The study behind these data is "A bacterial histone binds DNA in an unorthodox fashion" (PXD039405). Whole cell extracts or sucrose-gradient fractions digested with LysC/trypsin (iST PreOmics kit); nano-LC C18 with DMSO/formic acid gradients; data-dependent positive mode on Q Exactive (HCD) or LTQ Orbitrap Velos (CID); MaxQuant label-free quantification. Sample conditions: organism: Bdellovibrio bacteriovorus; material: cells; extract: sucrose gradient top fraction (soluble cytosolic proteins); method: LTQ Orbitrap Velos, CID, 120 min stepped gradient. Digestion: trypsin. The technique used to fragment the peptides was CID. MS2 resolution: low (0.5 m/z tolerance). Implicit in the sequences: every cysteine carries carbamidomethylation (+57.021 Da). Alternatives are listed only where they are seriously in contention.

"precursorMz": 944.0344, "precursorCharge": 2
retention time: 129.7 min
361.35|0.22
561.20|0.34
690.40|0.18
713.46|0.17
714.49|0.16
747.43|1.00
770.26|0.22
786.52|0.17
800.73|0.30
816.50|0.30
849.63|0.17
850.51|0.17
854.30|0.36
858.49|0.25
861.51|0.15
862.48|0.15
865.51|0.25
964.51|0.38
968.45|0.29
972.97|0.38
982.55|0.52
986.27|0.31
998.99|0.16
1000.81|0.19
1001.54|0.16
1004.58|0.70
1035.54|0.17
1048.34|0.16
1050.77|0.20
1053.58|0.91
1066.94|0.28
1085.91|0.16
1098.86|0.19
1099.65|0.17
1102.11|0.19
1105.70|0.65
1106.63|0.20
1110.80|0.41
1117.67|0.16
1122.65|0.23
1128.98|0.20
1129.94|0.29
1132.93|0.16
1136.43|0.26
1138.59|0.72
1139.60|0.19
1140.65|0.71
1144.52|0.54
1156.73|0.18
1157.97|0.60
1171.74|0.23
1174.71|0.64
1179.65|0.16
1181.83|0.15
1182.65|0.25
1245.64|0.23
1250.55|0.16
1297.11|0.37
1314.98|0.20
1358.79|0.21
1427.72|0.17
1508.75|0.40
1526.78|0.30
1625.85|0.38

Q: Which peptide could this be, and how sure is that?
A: ASASLVLAGLVASGETVVSR
Reliability: very strong
Other contenders: none found

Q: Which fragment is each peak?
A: 561.20 (y5); 690.40 (y6); 713.46 (b8); 747.43 (y7); 770.26 (b9); 865.51 (b10-H2O); 964.51 (b11-H2O); 982.55 (b11); 1004.58 (y10); 1035.54 (b12-H2O); 1053.58 (b12); 1117.67 (y11); 1122.65 (b13-H2O); 1140.65 (b13); 1174.71 (y12); 1179.65 (b14-H2O); 1245.64 (y13); 1358.79 (y14); 1427.72 (b16); 1508.75 (b17-H2O); 1526.78 (b17); 1625.85 (b18)

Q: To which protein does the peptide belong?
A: UDP-N-acetylglucosamine 1-carboxyvinyltransferase (murA, Q6MRK7, Bdellovibrio bacteriovorus), residues 369 to 388.